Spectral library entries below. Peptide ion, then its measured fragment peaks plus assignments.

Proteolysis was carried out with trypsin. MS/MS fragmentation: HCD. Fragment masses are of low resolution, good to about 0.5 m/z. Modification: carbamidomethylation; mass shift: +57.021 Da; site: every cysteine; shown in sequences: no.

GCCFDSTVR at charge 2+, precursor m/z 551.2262
112.0   44, 115.1   77, 116.0   62,
120.0   79 imm(F), 127.0   73, 133.0   432,
134.1   58, 135.0   79, 136.1   152,
144.1   81, 153.0   52, 155.1   44,
156.1   47, 158.2   58 y1-NH3, 160.1   101,
161.0   75, 163.1   341, 164.1   50,
165.1   76, 173.2   75, 175.1   397 y1,
176.0   79, 178.0   750, 179.0   108,
180.0   99, 184.0   45, 189.1   51,
190.0   165 a2, 193.1   144, 194.0   47,
195.1   72, 196.1   133, 197.0   52,
201.1   266 b2-NH3, 210.0   237, 212.1   53,
218.1   239 b2, 235.1   95, 257.2   63 y2-NH3,
263.1   109, 274.1   92 y2, 280.1   250,
281.1   50, 287.2   219, 308.1   73,
375.3   120 y3, 378.1   48 b3, 406.1   44,
423.1   128, 462.3   604 y4, 463.3   98 y4 M+1,
560.4   45, 576.3   52, 577.3   752 y5,
578.3   217 y5 M+1, 611.3   48, 706.4   44 y6-H2O,
724.5   602 y6, 725.4   239 y6 M+1, 866.5   50,
867.4   86 y7-NH3, 884.5   999 y7, 885.5   527 y7 M+1,
886.4   50
Est. probability: 99%